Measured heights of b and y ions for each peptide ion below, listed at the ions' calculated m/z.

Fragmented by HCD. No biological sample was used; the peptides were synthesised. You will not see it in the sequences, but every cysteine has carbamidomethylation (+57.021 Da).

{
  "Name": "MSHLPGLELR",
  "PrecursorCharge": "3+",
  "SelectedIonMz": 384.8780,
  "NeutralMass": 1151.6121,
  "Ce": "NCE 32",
  "x": [175.119,265.668,288.203,312.152,342.706,356.139,417.246,469.223,511.293,530.330,587.351,623.297,684.404,736.381,797.488],
  "rel_int": [61,2,100,1,16,90,92,36,2,23,64,20,87,1,16],
  "ann": ["y1","y4^2+","y2","b6^2+","y6^2+","b3","y3","b4","y9^2+","y4","y5","b6","y6","b7","y7"]
}

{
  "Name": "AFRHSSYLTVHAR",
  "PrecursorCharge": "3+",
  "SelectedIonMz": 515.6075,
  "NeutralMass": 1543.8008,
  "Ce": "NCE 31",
  "x": [175.119,192.111,219.113,241.645,246.156,256.640,292.169,300.156,343.672,348.711,375.214,383.215,425.204,430.243,481.746,482.283,512.273,517.275,532.270,583.331,599.305,650.333,663.855,686.337,696.415,737.389,849.400,859.478,946.510,962.484,1063.532,1162.600],
  "rel_int": [16,12,2,6,10,4,15,10,22,10,6,42,37,3,20,38,8,2,9,100,4,2,4,20,33,3,32,10,4,7,3,4],
  "ann": ["y1","y3^2+","b2","y4^2+","y2","b4^2+","y5^2+","b5^2+","b6^2+","y6^2+","b3","y3","b7^2+","y7^2+","b8^2+","y4","b4","y9^2+","b9^2+","y5","b5","b11^2+","y11^2+","b6","y6","y12^2+","b7","y7","y8","b8","b9","b10"]
}

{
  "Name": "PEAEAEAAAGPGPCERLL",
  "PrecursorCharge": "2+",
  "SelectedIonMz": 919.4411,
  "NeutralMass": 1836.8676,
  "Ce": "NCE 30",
  "x": [227.103,298.140,401.287,427.182,498.219,530.330,627.262,698.299,769.336,787.413,797.352,840.373,844.435,853.894,897.395,941.487,998.509,1069.546,1140.583,1211.620,1340.663,1411.700,1540.742,1611.780,1740.822],
  "rel_int": [46,42,10,50,25,3,25,26,20,13,4,13,9,5,6,60,100,70,58,52,25,23,9,10,3],
  "ann": ["b2","b3","y3","b4","b5","y4","b6","b7","b8","y6","b16^2+","b9","y7","b17^2+","b10","y8","y9","y10","y11","y12","y13","y14","y15","y16","y17"]
}

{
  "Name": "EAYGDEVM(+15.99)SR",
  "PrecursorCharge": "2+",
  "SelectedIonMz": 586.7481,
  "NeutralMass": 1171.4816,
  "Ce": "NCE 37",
  "x": [175.119,201.087,262.151,409.186,486.708,508.255,637.297,752.324,809.346,972.409],
  "rel_int": [16,46,25,38,3,43,46,38,100,19],
  "ann": ["y1","b2","y2","y3","y8^2+","y4","y5","y6","y7","y8"]
}

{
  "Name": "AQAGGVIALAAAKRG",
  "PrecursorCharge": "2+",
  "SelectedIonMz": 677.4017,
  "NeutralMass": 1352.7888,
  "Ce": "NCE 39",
  "x": [200.103,232.140,271.140,328.162,343.719,360.235,379.238,385.183,431.272,435.780,484.251,502.310,573.347,577.854,597.336,686.431,757.468,870.552,969.620,1026.642,1083.663,1154.700],
  "rel_int": [90,7,18,2,3,6,3,5,10,3,6,20,39,3,2,42,99,100,16,26,64,94],
  "ann": ["b2","y2","b3","b4","y7^2+","y3","y8^2+","b5","y4","y9^2+","b6","y5","y6","y13^2+","b7","y7","y8","y9","y10","y11","y12","y13"]
}

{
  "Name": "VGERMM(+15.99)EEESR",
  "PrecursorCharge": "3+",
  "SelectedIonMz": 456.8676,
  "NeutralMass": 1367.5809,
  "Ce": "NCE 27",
  "x": [157.097,262.151,391.194,520.236,542.232,597.742,606.753,635.264,649.279],
  "rel_int": [3,5,3,3,3,2,13,100,3],
  "ann": ["b2","y2","y3","y4","y8^2+","b10^2+","y9^2+","y10^2+","y5"]
}